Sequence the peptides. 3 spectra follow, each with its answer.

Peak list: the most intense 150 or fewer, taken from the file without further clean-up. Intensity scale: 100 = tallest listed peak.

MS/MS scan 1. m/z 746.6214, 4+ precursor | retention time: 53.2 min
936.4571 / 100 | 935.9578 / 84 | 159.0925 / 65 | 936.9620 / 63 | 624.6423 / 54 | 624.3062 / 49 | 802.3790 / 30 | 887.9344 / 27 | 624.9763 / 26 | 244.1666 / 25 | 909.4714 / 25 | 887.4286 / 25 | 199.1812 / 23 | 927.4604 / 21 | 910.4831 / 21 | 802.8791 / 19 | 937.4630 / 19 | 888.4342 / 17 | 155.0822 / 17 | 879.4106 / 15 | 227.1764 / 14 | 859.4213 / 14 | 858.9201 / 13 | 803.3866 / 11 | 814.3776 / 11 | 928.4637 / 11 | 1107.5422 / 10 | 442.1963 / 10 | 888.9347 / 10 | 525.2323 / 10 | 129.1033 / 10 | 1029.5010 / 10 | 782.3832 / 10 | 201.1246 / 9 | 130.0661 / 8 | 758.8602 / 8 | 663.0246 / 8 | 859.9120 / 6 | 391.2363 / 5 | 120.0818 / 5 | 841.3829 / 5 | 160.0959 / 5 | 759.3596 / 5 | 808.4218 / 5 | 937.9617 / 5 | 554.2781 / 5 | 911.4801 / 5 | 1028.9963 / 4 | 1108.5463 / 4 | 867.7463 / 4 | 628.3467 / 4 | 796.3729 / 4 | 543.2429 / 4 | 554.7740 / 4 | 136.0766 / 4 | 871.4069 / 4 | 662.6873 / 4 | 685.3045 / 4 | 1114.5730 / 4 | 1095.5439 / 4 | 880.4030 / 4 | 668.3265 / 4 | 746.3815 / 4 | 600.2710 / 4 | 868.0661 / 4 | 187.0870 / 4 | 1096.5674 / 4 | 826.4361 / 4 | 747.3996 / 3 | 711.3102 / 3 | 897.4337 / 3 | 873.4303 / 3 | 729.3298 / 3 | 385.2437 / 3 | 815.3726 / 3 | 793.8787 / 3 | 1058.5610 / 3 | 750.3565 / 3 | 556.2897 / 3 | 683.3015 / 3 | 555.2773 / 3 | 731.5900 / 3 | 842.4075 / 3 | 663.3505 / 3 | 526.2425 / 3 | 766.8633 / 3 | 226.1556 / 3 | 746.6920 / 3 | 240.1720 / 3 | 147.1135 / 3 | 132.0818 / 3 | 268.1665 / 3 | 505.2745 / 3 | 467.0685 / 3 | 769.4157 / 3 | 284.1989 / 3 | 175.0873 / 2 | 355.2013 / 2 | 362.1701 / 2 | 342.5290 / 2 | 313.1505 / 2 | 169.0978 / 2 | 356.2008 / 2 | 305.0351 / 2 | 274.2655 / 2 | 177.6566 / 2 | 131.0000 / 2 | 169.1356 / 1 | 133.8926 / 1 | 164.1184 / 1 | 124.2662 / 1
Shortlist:
  LLGTPSQETWPGISSNEEFKNYNFPK (99%)
Precursor error: +5.5 ppm
Annotation: 120.0818 (immonium F), 129.1033 (y1-18), 136.0766 (immonium Y), 147.1135 (y1), 155.0822 (internal PG), 159.0925 (immonium W), 160.0959 (immonium W+i), 199.1812 (a2), 201.1246 (internal IS), 226.1556 (y2-18), 227.1764 (b2), 244.1666 (y2), 268.1665 (internal PGI), 284.1989 (b3), 313.1505 (internal PSQ), 355.2013 (internal PGIS), 385.2437 (b4), 391.2363 (y3), 442.1963 (internal PSQE), 505.2745 (y4), 543.2429 (internal PSQET), 624.3062 (y16(3+)), 624.6423 (y16(3+)+i), 624.9763 (y16(3+)+2i), 758.8602 (y12(2+)), 759.3596 (y12(2+)+i), 782.3832 (y6), 802.3790 (y13(2+)), 802.8791 (y13(2+)+i), 803.3866 (y13(2+)+2i), 808.4218 (b8-18), 826.4361 (b8), 858.9201 (y14(2+)), 859.4213 (y14(2+)+i), 887.4286 (y15(2+)), 887.9344 (y15(2+)+i), 888.4342 (y15(2+)+2i), 888.9347 (y15(2+)+3i), 909.4714 (b9-18), 935.9578 (y16(2+)), 936.4571 (y16(2+)+i), 936.9620 (y16(2+)+2i), 937.4630 (y16(2+)+3i), 1028.9963 (y17(2+)), 1029.5010 (y17(2+)+i), 1095.5439 (b10-18)

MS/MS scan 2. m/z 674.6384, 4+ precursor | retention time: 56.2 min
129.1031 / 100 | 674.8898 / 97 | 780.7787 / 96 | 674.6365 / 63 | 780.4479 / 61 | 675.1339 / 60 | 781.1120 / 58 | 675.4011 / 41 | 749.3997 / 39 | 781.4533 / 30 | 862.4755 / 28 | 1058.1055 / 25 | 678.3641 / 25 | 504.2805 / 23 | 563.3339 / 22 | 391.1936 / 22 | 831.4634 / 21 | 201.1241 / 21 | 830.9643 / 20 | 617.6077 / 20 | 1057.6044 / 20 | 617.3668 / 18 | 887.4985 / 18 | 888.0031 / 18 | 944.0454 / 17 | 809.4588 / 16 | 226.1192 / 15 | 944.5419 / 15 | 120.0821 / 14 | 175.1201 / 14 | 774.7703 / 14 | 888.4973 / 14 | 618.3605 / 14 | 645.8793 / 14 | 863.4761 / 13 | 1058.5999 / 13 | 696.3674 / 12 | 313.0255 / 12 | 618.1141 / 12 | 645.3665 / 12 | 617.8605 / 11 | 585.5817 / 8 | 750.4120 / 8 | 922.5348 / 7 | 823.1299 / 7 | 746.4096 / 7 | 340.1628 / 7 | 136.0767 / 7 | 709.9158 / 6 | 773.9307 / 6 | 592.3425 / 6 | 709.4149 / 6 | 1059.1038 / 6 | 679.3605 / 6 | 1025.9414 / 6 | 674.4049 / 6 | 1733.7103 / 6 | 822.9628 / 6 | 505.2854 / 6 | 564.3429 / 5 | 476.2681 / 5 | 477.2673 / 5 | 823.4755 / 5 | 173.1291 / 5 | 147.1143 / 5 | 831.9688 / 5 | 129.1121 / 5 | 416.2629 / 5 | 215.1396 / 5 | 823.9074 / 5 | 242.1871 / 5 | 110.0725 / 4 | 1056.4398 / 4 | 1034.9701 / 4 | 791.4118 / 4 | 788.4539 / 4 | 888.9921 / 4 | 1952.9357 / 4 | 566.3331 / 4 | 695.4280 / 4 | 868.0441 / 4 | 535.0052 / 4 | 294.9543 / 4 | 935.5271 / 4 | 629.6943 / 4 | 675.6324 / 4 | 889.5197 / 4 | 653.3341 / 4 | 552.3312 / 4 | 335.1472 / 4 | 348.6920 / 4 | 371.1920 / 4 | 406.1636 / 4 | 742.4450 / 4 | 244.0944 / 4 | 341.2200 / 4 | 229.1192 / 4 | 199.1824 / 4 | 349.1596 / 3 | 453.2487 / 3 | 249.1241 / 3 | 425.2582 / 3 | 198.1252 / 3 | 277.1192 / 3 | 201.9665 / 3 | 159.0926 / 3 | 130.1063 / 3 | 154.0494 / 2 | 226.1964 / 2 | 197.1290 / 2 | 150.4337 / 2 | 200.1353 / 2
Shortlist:
  DLKPQNLLINEKGELKLADFGLAR (99%)
Precursor error: +6.5 ppm
Annotation: 120.0821 (immonium F), 175.1201 (y1), 198.1252 (internal PQ-28), 201.1241 (a2), 226.1192 (internal PQ), 229.1192 (b2), 242.1871 (internal LK), 244.0944 (internal NE), 340.1628 (internal PQN), 341.2200 (internal NLL), 348.6920 (b6(2+)), 416.2629 (y4), 453.2487 (internal PQNL), 552.3312 (y10(2+)), 563.3339 (y5), 566.3331 (b10-18(2+)), 585.5817 (y21(4+)), 617.6077 (y22(4+)), 617.8605 (y22(4+)+i), 618.1141 (y22(4+)+2i), 618.3605 (y22(4+)+3i), 629.6943 (y17(3+)), 645.3665 (y12(2+)), 645.8793 (y23(4+)), 674.6365 (precursor(4+)), 674.8898 (precursor(4+)+i), 678.3641 (y6), 696.3674 (b6), 709.4149 (y13(2+)), 709.9158 (y13(2+)+i), 749.3997 (y7), 773.9307 (y14(2+)), 780.4479 (y21(3+)), 780.7787 (y21(3+)+i), 781.1120 (y21(3+)+2i), 781.4533 (y21(3+)+3i), 809.4588 (b7), 823.1299 (y22(3+)), 830.9643 (y15(2+)), 831.4634 (y15(2+)+i), 831.9688 (y15(2+)+2i), 862.4755 (y8), 863.4761 (y8+i), 887.4985 (y16(2+)), 888.0031 (y16(2+)+i), 888.4973 (y16(2+)+2i), 888.9921 (y16(2+)+3i), 922.5348 (b8), 935.5271 (y17-17(2+)), 944.0454 (y17(2+)), 944.5419 (y17(2+)+i), 1057.6044 (y19(2+)), 1058.1055 (y19(2+)+i), 1058.5999 (y19(2+)+2i), 1059.1038 (y19(2+)+3i)

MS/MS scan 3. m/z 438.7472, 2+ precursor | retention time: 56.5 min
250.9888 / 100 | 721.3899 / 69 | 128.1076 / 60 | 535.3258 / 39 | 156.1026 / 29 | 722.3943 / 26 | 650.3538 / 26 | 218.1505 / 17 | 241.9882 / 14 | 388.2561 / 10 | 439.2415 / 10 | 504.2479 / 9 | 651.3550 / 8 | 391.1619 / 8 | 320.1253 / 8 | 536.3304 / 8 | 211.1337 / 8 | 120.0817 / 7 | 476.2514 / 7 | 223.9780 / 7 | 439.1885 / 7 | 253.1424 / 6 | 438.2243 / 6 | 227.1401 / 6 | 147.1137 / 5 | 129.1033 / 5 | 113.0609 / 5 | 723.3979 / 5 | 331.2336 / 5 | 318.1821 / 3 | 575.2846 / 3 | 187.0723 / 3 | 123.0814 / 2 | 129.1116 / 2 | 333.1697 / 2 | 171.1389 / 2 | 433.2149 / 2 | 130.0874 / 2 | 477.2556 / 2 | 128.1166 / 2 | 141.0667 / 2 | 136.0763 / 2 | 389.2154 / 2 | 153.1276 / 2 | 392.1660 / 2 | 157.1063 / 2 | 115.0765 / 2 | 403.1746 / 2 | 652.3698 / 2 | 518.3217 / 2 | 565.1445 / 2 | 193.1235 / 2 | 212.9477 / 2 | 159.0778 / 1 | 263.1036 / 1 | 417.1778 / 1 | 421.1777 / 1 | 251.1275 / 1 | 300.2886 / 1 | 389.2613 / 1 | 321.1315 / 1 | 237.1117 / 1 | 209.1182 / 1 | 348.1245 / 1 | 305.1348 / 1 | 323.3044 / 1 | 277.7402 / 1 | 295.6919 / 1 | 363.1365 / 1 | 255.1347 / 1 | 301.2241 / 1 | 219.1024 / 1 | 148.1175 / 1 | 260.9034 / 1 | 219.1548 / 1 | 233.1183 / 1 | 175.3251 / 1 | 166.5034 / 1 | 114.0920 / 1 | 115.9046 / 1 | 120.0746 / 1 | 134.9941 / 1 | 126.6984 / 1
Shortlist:
  [Acetyl]-LADFGLAK (98%)
Precursor error: +5.2 ppm
Annotation: 120.0817 (immonium F), 128.1076 (a1), 129.1033 (y1-18), 129.1116 (a1+i), 130.0874 (y1-17), 147.1137 (y1), 148.1175 (y1+i), 156.1026 (b1), 157.1063 (b1+i), 159.0778 (internal AD-28), 187.0723 (internal AD), 218.1505 (y2), 219.1548 (y2+i), 227.1401 (b2), 263.1036 (internal DF), 318.1821 (internal FGL), 320.1253 (internal DFG), 321.1315 (internal DFG+i), 331.2336 (y3), 388.2561 (y4), 389.2613 (y4+i), 391.1619 (internal ADFG), 392.1660 (internal ADFG+i), 535.3258 (y5), 536.3304 (y5+i), 650.3538 (y6), 651.3550 (y6+i), 721.3899 (y7), 722.3943 (y7+i), 723.3979 (y7+2i)

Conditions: Species sampled: Homo sapiens. enzyme=trypsin. Fragmentation: HCD.